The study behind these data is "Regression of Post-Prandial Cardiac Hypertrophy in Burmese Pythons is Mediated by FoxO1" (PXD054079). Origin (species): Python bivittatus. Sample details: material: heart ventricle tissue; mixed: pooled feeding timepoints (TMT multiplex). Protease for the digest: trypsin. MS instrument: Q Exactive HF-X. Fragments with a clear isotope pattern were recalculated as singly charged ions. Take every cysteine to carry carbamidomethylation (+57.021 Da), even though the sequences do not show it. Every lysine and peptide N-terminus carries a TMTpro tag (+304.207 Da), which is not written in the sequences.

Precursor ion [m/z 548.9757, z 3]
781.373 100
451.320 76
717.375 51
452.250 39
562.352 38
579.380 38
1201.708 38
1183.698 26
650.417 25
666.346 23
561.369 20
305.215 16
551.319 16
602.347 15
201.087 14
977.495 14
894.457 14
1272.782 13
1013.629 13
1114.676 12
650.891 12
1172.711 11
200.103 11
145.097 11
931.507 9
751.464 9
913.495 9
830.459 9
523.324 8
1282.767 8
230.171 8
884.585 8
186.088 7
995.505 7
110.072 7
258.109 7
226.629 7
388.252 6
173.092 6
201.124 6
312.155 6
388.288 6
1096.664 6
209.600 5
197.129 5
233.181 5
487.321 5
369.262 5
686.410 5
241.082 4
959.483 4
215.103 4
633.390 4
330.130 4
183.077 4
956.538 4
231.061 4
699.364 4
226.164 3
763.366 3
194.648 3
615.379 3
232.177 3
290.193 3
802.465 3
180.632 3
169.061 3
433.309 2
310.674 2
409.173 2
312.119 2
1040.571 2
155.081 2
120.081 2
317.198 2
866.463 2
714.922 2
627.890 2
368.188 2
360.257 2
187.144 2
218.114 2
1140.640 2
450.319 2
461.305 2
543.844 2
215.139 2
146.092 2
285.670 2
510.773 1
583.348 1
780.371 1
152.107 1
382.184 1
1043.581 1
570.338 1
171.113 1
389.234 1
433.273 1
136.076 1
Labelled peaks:
451.320 y1 +K
226.164 y1²⁺
579.380 y2 +Q
290.193 y2²⁺
650.417 y3 +A
751.464 y4 +T
452.250 b1 +M(+15.99)
551.319 b2 +V
666.346 b3 +N(+0.98)
781.373 b4 +D
894.457 b5 +L
995.505 b6 +T
433.309 y1-H2O
561.369 y2-H2O
562.352 y2-NH3
633.390 y3-NH3
317.198 y3-NH3²⁺
487.321 b2-CH4SO
602.347 b3-CH4SO
717.375 b4-CH4SO
763.366 b4-H2O
830.459 b5-CH4SO
931.507 b6-CH4SO
977.495 b6-H2O
523.324 a2
866.463 a5
145.097 internal TA-CO
155.081 internal TA-H2O
173.092 internal TA
187.144 internal LT-CO
197.129 internal LT-H2O
200.103 internal AQ
215.103 internal VN(+0.98)
215.139 internal LT
231.061 internal N(+0.98)D
330.130 internal VN(+0.98)D
305.215 intact tag
Proposed peptide: M(+15.99)VN(+0.98)DLTAQK
Posterior probability: 99%
Alternatives: none
Calculated mass: 1643.9050 Da | Mass error: +0.2 ppm | Matched intensity: 65% | Bond coverage: 8 of 8 | Species: Python bivittatus | Neutral mass: 1643.905 Da